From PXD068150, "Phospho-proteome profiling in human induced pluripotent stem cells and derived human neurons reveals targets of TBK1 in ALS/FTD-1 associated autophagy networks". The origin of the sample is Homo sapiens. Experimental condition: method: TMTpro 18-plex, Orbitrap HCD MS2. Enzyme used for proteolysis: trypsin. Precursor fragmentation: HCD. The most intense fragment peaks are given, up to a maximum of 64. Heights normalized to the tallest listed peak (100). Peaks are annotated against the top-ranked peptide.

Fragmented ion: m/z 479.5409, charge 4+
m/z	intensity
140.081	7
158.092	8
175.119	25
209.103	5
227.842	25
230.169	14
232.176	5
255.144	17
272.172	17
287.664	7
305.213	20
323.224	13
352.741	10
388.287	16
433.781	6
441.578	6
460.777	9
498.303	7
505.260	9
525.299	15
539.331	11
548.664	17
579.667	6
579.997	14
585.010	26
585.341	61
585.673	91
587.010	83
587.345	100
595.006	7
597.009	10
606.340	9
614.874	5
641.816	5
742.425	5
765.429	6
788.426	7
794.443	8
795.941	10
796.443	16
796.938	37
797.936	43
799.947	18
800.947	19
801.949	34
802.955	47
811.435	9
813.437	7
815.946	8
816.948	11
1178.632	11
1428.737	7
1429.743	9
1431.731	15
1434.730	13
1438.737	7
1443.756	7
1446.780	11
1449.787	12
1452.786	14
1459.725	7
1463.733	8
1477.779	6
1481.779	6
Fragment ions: 158.092 y(1)-NH3; 175.119 y(1); 255.144 y(2)-NH3; 272.172 y(2); 305.213 intact tag; 352.741 y(3) 2+; 433.781 b(2) 2+; 460.777 y(5) 2+; 498.303 b(3) 2+; 525.299 y(6) 2+; 548.664 b(6) 3+; 606.340 b(5) 2+; 1178.632 y(7)
First choice: [TMTpro]-K[TMTpro]EESEK[TMTpro]PR (fairly confident)
Modified residues: a TMTpro tag on the N-terminus, a TMTpro tag on K1 and a TMTpro tag on K6 | Chemical formula: C65[13C]21H146N16[15N]6O25 | Monoisotopic mass: 1914.1356 Da | Mass error: -0.6 ppm | Explained intensity: 15% | From protein: Chromobox protein homolog 1 (CBX1, P83916) | Species: Homo sapiens | Neutral mass: 1914.134 Da | Stretches of unproven order: S4-E5